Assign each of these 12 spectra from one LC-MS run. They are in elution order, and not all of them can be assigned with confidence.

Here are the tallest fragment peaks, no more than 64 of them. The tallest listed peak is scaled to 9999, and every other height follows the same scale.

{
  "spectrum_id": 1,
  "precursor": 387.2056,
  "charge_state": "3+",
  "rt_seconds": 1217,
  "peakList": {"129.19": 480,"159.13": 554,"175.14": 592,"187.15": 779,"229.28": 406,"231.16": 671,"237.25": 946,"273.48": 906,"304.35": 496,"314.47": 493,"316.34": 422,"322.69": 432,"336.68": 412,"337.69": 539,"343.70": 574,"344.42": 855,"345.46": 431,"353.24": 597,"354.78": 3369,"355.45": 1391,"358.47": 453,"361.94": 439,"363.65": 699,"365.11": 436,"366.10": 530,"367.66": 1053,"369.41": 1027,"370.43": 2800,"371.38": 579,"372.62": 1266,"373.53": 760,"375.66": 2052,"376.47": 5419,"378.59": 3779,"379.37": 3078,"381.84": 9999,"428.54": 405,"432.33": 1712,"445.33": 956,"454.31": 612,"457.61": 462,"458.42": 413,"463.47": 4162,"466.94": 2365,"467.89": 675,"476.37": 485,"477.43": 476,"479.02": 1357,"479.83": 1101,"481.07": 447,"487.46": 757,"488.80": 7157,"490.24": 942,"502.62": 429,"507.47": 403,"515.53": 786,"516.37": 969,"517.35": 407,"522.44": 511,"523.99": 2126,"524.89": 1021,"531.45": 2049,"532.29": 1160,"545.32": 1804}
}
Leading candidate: no confident match

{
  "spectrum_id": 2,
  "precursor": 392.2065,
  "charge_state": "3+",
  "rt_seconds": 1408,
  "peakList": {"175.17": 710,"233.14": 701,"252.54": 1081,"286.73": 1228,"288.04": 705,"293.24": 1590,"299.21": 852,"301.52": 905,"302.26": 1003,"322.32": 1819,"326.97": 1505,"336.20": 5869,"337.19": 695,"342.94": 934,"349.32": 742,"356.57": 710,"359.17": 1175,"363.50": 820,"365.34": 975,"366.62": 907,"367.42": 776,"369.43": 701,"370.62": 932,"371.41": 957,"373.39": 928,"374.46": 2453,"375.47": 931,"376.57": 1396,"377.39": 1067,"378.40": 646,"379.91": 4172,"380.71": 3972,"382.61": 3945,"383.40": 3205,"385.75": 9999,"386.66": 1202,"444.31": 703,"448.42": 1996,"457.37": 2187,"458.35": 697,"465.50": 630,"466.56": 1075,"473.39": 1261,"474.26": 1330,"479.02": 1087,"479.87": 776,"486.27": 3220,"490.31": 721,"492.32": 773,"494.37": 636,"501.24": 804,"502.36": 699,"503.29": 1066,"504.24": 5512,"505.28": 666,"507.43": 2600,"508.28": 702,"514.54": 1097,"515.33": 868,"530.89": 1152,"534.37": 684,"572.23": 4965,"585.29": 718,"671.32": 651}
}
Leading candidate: KQDEAVDTLR
Confidence: 50%
Interpreted peaks:
m/z 175.17: y1
m/z 286.73: b5++
m/z 302.26: y5++
m/z 336.20: b6++
m/z 444.31: b8++
m/z 501.24: b4
m/z 504.24: y4
m/z 505.28: y4 M+1
m/z 572.23: b5
m/z 671.32: b6

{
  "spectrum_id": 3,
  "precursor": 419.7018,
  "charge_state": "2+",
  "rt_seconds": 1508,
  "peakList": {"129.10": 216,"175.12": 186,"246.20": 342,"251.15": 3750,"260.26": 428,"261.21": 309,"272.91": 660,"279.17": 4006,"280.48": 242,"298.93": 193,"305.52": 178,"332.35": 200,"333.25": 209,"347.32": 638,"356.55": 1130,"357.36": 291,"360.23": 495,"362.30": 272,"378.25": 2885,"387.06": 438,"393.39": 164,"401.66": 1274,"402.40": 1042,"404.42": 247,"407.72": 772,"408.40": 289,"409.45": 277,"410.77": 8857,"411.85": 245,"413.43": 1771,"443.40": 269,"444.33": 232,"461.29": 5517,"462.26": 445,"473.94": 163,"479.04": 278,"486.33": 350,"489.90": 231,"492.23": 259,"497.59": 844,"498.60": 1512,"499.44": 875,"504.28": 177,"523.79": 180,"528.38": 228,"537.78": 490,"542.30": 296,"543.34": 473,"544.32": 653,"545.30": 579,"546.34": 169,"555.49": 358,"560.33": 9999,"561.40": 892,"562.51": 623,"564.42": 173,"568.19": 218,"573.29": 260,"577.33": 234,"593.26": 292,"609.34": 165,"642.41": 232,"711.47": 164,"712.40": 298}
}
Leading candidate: no confident match

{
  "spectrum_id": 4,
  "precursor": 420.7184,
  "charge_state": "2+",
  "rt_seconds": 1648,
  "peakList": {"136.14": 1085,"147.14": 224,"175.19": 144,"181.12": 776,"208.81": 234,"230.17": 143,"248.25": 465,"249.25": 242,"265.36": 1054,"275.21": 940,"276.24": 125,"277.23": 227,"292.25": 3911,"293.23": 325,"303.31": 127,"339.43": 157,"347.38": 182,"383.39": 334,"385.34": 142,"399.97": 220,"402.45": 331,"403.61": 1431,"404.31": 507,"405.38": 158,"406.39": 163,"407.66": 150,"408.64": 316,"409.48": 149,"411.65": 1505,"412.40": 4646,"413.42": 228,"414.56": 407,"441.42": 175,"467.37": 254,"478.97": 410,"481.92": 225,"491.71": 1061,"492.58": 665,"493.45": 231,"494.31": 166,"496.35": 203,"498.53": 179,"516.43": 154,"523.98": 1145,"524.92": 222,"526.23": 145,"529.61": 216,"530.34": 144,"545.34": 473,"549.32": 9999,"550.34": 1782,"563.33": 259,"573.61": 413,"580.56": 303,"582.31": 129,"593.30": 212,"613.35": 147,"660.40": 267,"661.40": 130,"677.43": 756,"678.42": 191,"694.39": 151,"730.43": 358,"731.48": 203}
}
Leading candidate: YQMAVTK
Confidence: 65%
Interpreted peaks:
m/z 147.14: y1
m/z 248.25: y2
m/z 275.21: b2-NH3 or y5++
m/z 292.25: b2
m/z 411.65: parent-H2O++
m/z 549.32: y5
m/z 550.34: y5 M+1
m/z 593.30: b5
m/z 660.40: y6-NH3
m/z 661.40: y6-NH3 M+1

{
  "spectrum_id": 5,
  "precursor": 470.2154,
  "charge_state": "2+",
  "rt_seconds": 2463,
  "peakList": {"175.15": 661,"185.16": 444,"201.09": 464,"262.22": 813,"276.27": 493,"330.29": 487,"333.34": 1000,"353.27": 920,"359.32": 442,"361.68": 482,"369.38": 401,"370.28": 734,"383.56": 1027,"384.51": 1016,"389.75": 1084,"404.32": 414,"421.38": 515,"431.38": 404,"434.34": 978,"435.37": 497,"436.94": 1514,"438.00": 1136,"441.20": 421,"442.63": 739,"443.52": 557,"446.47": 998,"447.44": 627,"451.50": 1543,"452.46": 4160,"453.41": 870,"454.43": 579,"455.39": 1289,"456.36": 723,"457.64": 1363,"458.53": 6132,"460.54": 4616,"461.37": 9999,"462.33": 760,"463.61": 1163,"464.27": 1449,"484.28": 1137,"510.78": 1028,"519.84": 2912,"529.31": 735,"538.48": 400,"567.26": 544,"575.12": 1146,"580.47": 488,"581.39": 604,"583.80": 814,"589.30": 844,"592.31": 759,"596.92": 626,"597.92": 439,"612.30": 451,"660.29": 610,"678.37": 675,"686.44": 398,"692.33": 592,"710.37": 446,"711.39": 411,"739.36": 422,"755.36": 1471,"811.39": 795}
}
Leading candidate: EAFQMADK
Confidence: 80%
Interpreted peaks:
m/z 201.09: b2
m/z 262.22: y2
m/z 330.29: b3-H2O
m/z 333.34: y3
m/z 461.37: parent-H2O++
m/z 464.27: y4
m/z 589.30: b5-H2O
m/z 592.31: y5
m/z 660.29: b6-H2O
m/z 678.37: b6
m/z 739.36: y6

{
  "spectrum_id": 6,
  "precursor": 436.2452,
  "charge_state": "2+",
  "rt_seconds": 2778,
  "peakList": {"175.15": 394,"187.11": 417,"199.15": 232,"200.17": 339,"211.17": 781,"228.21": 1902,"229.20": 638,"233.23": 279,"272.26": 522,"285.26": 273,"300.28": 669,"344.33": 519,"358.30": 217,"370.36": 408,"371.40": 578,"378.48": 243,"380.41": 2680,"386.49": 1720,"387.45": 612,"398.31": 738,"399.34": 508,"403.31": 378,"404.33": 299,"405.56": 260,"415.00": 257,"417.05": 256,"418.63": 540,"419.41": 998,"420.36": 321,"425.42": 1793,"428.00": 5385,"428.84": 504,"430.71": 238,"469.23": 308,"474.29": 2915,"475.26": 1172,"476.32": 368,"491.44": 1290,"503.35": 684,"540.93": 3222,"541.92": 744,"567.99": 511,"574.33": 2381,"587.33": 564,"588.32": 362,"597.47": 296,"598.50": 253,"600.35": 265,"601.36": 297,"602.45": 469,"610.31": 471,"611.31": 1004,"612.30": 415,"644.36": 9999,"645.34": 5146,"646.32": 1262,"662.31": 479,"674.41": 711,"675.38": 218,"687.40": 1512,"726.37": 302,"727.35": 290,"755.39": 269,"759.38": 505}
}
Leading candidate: VQGIAMPR
Confidence: 98%
Interpreted peaks:
m/z 175.15: y1
m/z 200.17: a2
m/z 211.17: b2-NH3
m/z 228.21: b2
m/z 272.26: y2
m/z 285.26: b3
m/z 380.41: b4-H2O
m/z 398.31: b4
m/z 403.31: y3
m/z 469.23: b5
m/z 474.29: y4
m/z 475.26: y4 M+1
m/z 587.33: y5
m/z 600.35: b6
m/z 644.36: y6
m/z 645.34: y6 M+1
m/z 755.39: y7-NH3

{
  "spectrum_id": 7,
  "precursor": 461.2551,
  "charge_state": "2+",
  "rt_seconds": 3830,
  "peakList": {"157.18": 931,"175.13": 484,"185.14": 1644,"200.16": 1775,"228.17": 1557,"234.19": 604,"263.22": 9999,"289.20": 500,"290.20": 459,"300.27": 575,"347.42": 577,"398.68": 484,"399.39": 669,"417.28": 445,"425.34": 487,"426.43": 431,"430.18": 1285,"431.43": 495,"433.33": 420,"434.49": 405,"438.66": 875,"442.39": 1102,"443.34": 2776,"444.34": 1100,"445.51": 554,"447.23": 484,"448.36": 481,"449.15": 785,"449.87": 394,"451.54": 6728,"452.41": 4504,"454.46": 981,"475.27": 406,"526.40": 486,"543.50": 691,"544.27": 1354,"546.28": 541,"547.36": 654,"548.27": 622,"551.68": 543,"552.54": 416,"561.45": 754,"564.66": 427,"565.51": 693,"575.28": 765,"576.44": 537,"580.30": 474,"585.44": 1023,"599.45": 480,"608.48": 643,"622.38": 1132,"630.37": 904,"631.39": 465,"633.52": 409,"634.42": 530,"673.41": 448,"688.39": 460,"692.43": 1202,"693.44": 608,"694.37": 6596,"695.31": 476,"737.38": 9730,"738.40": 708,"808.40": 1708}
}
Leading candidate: LADFQLSK
Confidence: 95%
Interpreted peaks:
m/z 157.18: a2
m/z 185.14: b2
m/z 234.19: y2
m/z 300.27: b3
m/z 447.23: b4
m/z 475.27: y4
m/z 575.28: b5
m/z 622.38: y5
m/z 688.39: b6
m/z 737.38: y6
m/z 738.40: y6 M+1
m/z 808.40: y7

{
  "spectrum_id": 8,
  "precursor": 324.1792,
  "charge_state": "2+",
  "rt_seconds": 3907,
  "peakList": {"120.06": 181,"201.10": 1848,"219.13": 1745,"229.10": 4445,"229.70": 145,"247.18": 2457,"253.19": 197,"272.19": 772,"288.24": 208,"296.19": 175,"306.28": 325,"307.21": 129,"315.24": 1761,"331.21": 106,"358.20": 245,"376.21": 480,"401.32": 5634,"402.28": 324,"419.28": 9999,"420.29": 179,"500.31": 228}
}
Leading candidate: unassigned

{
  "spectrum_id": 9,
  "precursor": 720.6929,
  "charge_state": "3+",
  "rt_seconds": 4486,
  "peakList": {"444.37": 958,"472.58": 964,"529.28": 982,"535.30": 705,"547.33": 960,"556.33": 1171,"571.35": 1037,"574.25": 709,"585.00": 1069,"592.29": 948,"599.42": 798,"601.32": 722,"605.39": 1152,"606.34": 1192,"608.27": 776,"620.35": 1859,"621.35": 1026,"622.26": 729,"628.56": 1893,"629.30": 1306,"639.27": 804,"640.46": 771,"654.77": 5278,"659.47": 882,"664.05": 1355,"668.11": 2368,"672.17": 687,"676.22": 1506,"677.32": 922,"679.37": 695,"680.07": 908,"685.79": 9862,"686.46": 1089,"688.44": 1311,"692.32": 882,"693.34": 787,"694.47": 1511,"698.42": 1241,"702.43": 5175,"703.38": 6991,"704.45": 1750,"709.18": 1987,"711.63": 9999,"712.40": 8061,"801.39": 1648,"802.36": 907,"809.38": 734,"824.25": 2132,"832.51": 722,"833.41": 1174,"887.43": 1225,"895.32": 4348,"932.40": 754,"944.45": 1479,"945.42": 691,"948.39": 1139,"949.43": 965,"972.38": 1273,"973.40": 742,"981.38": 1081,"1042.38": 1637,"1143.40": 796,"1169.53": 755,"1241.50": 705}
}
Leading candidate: no confident match

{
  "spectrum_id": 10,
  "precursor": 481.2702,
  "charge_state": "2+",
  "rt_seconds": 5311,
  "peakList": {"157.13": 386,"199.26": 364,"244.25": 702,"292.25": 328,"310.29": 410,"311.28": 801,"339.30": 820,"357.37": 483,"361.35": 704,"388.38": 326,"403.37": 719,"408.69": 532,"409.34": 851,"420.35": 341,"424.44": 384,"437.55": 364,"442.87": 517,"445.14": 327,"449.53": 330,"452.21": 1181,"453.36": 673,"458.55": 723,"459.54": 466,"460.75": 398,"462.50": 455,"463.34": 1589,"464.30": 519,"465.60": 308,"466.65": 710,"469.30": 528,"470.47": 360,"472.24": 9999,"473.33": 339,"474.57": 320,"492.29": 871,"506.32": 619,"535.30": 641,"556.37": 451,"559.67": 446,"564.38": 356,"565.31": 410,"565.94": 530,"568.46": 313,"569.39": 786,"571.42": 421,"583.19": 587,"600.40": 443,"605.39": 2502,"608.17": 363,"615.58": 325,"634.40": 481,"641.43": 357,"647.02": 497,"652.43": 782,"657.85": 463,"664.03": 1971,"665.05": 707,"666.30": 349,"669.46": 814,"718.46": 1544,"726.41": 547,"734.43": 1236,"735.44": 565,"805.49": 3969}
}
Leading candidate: GVSFDVLPK
Confidence: 55%
Interpreted peaks:
m/z 157.13: b2
m/z 339.30: y3-H2O
m/z 357.37: y3
m/z 472.24: parent-H2O++
m/z 506.32: b5
m/z 571.42: y5
m/z 605.39: b6
m/z 718.46: y6 or b7
m/z 805.49: y7

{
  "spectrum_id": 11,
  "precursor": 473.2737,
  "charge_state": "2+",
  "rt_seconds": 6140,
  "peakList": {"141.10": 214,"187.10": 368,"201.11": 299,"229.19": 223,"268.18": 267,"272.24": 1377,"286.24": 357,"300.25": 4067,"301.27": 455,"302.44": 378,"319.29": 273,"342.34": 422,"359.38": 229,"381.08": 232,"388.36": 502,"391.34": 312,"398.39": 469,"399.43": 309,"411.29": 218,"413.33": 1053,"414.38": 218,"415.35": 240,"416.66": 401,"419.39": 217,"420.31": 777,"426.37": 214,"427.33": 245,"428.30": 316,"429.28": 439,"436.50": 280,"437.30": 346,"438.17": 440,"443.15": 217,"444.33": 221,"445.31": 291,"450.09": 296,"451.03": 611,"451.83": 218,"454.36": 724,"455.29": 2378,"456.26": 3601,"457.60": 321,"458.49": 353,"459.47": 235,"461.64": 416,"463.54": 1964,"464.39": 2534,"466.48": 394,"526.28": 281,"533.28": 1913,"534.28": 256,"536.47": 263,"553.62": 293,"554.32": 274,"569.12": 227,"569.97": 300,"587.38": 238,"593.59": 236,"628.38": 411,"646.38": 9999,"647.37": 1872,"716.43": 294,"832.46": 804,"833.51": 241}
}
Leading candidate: IWILTGDK
Confidence: 85%
Interpreted peaks:
m/z 272.24: a2
m/z 300.25: b2
m/z 319.29: y3
m/z 413.33: b3
m/z 414.38: b3 M+1
m/z 420.31: y4
m/z 464.39: parent-H2O++
m/z 526.28: b4
m/z 533.28: y5
m/z 534.28: y5 M+1
m/z 628.38: y6-H2O
m/z 646.38: y6
m/z 647.37: y6 M+1
m/z 832.46: y7
m/z 833.51: y7 M+1

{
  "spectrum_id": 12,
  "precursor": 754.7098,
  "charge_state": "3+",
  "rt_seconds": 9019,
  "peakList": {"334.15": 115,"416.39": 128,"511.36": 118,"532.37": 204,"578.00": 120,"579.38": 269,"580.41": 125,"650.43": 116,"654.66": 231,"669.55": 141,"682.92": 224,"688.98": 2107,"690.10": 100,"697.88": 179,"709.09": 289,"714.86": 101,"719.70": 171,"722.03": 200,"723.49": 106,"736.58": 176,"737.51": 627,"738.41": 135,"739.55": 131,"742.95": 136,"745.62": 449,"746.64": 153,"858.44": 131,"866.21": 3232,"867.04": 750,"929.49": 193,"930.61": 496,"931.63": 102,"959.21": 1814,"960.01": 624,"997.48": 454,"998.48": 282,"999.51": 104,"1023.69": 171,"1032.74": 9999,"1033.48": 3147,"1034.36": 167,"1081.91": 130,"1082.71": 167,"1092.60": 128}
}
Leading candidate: not identified

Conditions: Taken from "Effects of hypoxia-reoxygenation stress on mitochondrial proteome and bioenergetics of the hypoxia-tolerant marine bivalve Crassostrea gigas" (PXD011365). Taxonomy: Magallana gigas. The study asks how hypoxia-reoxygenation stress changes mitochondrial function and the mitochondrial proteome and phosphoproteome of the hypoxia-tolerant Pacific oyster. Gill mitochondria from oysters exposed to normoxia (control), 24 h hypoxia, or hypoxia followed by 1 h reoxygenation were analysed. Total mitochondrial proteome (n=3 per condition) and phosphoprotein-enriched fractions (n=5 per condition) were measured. The sample: material: gill mitochondria; extract: phosphoprotein-enriched mitochondrial proteins. Digestion protease: trypsin. Fragmentation type: CID. The fragment scans are low resolution (about ±0.5 m/z).